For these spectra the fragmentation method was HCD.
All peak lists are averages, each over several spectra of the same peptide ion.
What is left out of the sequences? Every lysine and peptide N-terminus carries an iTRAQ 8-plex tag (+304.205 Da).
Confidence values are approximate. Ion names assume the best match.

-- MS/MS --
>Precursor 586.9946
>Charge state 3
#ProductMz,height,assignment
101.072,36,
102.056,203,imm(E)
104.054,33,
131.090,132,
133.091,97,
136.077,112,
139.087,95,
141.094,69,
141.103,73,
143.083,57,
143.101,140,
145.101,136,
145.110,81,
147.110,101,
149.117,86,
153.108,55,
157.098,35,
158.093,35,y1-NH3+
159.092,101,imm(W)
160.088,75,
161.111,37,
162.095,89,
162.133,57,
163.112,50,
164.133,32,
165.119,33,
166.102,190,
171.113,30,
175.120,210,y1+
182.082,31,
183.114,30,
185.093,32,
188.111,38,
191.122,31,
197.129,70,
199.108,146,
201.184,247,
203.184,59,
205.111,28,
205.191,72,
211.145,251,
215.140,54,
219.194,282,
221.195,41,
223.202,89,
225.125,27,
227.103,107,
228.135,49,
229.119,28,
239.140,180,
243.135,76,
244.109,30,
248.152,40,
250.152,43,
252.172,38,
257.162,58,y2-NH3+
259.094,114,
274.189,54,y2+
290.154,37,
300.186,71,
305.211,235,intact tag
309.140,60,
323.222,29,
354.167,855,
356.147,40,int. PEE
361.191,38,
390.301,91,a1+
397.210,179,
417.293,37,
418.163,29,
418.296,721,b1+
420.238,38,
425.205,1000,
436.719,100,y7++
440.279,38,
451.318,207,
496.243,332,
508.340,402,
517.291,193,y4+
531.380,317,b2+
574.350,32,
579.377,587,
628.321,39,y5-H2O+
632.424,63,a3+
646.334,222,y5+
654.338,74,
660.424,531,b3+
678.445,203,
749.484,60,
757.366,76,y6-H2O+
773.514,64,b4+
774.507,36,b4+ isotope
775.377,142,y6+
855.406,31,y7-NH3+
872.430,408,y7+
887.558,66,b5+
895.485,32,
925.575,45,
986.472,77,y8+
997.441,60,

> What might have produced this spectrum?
{"IIEINPEEGWVR": "very strong, 99%"}

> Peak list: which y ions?
y1, y2, y4, y5, y6, y7 and y8.